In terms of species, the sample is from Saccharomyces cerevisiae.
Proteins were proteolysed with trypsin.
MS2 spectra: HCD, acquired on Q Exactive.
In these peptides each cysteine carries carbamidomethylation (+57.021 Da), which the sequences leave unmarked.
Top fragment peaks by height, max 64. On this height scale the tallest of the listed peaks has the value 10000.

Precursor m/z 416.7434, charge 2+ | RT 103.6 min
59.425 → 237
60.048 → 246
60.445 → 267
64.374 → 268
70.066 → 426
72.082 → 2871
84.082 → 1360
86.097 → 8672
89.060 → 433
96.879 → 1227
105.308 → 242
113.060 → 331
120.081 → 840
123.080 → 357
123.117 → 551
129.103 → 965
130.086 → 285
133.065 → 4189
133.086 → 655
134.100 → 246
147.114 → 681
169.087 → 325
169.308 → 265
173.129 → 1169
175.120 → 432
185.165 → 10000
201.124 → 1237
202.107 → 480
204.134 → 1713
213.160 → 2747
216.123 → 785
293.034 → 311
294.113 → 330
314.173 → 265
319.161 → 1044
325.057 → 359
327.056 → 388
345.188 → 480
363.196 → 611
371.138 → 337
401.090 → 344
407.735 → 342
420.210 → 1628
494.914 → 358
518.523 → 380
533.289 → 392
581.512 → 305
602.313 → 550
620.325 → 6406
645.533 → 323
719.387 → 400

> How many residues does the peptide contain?
8 residues.

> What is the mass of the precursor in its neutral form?
That works out to 831.472 Da: (m/z − 1.00728) × 2.

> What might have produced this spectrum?
  LVSLTDGK (prob. 99%)

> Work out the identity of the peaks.
Imm-V = 72.082, Imm-K-NH3 = 84.082, Imm-L/I = 86.097, y1-H2O = 129.103, y1-NH3 = 130.086, y1 = 147.114, internal SL-CO = 173.129, a2 = 185.165, internal SL = 201.124, y2 = 204.134, b2 = 213.160, y3 = 319.161, precursor-H2O++ = 407.735, y4 = 420.210, y5 = 533.289, y6-H2O = 602.313, y6 = 620.325, y7 = 719.387

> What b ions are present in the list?
b2.

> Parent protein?
5'-3' exoribonuclease 1 (XRN1, P22147), residues 806 to 813.

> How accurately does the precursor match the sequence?
The calculated m/z is 416.7424, so the error is +2.5 ppm.

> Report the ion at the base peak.
m/z 185.165 corresponds to a2, i.e. the first 2 residues (LV), charge 1+, minus CO.